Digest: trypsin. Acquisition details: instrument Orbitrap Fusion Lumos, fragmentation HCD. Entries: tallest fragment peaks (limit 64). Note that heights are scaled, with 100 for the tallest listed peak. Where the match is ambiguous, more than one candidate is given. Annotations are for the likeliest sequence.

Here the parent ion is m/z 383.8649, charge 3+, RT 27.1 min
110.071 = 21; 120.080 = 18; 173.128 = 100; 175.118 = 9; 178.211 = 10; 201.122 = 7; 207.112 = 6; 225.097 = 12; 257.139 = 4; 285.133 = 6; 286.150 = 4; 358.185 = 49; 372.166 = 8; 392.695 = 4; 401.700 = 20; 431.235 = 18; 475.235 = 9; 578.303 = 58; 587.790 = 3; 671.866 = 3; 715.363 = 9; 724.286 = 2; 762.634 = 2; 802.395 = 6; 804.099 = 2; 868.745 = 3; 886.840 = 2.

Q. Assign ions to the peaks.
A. {"175.12": "y1 +R", "431.24": "y3 +QQ", "578.30": "y4 +F", "715.36": "y5 +H", "358.19": "y5^2", "802.40": "y6 +S", "401.70": "y6^2", "475.24": "y7^2 +F", "201.12": "b2 +SI", "286.15": "y2-17", "392.70": "y6-18^2", "173.13": "a2", "225.10": "internal SH", "257.14": "internal HF-28", "285.13": "internal HF", "372.17": "internal FSH", "110.07": "immonium H", "120.08": "immonium F"}

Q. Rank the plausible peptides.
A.
- SIFSHFQQR 0.99